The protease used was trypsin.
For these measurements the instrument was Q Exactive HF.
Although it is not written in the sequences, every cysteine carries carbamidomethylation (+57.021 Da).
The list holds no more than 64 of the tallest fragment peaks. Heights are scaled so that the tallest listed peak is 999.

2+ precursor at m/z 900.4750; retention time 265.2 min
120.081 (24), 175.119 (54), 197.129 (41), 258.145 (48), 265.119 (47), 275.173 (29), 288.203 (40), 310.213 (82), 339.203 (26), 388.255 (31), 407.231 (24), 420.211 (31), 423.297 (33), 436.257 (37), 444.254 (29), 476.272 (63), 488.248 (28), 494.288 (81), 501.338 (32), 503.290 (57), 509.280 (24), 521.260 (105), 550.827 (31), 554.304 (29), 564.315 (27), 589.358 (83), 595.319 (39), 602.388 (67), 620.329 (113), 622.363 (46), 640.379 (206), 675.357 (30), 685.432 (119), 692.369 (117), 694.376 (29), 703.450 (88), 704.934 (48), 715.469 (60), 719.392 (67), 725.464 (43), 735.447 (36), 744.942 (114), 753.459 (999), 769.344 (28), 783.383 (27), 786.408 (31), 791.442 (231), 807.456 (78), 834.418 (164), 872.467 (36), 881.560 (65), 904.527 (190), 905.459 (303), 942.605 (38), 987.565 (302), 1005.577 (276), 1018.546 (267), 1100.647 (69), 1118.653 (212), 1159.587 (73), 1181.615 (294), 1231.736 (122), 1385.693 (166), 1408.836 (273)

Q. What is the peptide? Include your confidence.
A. LSLTGFYLADVVTGSEK, probability 99%

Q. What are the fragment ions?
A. {"120.081": "imm(F)", "258.145": "y2-H2O", "420.211": "y4", "521.260": "y5", "620.329": "y6", "719.392": "y7", "834.418": "y8", "905.459": "y9", "1018.546": "y10", "1181.615": "y11", "1385.693": "y13"}
Another precursor seems to contribute: EYPPLQQQVLTLLQK [z=2] - y2 275.173, y3 388.255, y4 501.338, y5 602.388, y8 942.605